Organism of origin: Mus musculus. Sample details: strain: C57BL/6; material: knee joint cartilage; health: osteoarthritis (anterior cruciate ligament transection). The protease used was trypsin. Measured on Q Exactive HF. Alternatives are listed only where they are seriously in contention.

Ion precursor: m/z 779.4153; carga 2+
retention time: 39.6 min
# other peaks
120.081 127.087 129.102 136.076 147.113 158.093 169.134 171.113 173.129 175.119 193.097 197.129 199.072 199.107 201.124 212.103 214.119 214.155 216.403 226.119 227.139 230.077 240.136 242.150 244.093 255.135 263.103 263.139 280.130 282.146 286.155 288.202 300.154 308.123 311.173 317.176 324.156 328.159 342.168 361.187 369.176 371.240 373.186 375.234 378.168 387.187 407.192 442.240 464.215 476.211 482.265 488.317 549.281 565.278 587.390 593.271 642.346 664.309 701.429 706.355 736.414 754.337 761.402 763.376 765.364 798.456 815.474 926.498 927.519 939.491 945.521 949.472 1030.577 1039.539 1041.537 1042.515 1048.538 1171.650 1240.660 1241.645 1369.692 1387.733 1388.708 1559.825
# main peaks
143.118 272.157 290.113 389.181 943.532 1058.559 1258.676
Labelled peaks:
* 175.119 = y1 +R
* 288.202 = y2 +I
* 375.234 = y3 +S
* 488.317 = y4 +L
* 587.390 = y5 +V
* 701.429 = y6 +N
* 815.474 = y7 +N
* 943.532 = y8 +Q
* 1058.559 = y9 +D
* 1171.650 = y10 +L
* 1258.676 = y11 +S
* 1387.733 = y12 +E
* 171.113 = b1 +[Carbamidomethyl]-L
* 300.154 = b2 +E
* 387.187 = b3 +S
* 158.093 = y1-NH3
* 798.456 = y7-NH3
* 926.498 = y8-NH3
* 1041.537 = y9-NH3
* 1240.660 = y11-H2O
* 1241.645 = y11-NH3
* 1369.692 = y12-H2O
* 282.146 = b2-H2O
* 369.176 = b3-H2O
* 482.265 = b4-H2O
* 143.118 = a1
* 272.157 = a2
* 173.129 = int SL-CO
* 201.124 = int SL
* 214.119 = int NV
* 244.093 = int DQ
* 328.159 = int NNV
Proposed sequence: [Carbamidomethyl]-LESLDQNNVLSIR
Confidence: favoured, 75%
Lower-ranked matches: none
Neutral mass: 1556.816 Da